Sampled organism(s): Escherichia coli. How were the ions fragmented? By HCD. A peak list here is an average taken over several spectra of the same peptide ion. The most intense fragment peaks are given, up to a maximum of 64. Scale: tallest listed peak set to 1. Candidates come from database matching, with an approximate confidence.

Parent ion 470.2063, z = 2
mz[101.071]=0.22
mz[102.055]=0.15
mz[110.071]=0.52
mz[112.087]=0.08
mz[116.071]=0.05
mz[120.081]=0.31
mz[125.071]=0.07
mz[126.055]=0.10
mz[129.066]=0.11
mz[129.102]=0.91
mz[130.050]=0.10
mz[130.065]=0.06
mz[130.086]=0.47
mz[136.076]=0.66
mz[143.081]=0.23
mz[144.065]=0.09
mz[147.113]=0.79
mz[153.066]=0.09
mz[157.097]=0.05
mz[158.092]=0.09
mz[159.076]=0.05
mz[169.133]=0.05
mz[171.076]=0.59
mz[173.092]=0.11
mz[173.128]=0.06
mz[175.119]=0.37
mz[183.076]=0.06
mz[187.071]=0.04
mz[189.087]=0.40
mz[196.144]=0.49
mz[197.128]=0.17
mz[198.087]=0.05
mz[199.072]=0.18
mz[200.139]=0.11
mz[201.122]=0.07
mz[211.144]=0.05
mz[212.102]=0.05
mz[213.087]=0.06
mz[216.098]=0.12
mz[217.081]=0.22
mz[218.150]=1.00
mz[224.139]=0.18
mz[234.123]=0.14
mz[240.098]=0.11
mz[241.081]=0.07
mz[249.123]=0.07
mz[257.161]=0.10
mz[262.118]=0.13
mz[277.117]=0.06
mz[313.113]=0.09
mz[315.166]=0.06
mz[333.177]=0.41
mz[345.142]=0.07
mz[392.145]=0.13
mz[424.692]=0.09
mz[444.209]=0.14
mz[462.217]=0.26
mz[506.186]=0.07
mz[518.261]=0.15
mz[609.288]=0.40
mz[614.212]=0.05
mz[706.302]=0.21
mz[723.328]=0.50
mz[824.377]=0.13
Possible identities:
  N[+0.9840]TNFEDAK (confidence 99%)
Mods: deamidation on N1
Matched intensity: 59%
Bonds covered: 7 of 7
Taxon: Escherichia coli
Order taken from the database: none
Peaks accounted for: 147.11 is y1; 218.15 is y2; 333.18 is y3; 462.22 is y4; 609.29 is y5; 723.33 is y6; 824.38 is y7; 217.08 is b2; 129.10 is y1-H2O; 130.09 is y1-NH3; 200.14 is y2-H2O; 201.12 is y2-NH3; 315.17 is y3-H2O; 444.21 is y4-H2O; 706.30 is y6-NH3; 199.07 is b2-H2O; 313.11 is b3-H2O; 189.09 is a2; 159.08 is internal-DA-CO; 187.07 is internal-DA; 198.09 is internal-TN-H2O; 216.10 is internal-TN; 234.12 is internal-NF-CO; 249.12 is internal-FE-CO; 262.12 is internal-NF; 277.12 is internal-FE; 392.15 is internal-FED; 506.19 is internal-NFED; 102.06 is imm E; 120.08 is imm F